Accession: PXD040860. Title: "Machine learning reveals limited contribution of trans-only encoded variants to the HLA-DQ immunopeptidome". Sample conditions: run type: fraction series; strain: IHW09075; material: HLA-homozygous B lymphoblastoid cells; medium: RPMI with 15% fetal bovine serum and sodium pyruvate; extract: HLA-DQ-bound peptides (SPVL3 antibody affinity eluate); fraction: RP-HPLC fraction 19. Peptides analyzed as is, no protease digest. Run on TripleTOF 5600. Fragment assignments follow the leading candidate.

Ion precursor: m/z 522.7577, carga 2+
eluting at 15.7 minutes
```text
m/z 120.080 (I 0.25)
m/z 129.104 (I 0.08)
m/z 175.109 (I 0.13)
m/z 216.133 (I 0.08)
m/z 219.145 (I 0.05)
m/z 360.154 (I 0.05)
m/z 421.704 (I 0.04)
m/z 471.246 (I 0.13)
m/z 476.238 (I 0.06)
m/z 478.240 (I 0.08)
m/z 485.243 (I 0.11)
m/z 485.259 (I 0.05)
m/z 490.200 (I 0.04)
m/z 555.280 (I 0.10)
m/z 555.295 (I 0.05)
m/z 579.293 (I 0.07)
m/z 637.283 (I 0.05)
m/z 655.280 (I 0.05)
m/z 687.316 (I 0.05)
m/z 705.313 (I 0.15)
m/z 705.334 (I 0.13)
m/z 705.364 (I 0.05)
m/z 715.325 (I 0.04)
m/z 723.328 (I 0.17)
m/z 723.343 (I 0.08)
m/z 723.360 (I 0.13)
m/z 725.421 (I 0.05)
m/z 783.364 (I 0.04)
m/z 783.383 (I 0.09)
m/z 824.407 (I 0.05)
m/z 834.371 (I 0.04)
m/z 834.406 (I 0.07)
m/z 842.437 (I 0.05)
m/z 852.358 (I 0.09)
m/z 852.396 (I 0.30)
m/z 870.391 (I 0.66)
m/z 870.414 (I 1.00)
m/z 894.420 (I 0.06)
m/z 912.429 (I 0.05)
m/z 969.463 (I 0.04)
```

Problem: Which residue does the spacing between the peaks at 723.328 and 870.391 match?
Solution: Gap of 147.063 observed, consistent with residue mass 147.068 for phenylalanine (F).

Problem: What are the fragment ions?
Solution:
175.109 → y2
216.133 → b2
478.240 → b4
579.293 → b5
723.328 → b7
870.391 → b8
969.463 → b9
485.243 → b9^2+
705.313 → b7-18
852.396 → b8-18
476.238 → b9-18^2+
120.080 → immonium F

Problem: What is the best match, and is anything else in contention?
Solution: SKFDTGSFVG
Match confidence: 0.99

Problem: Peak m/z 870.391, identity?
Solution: mz=870.391; ion=b8; description=the first 8 residues (SKFDTGSF), charge 1+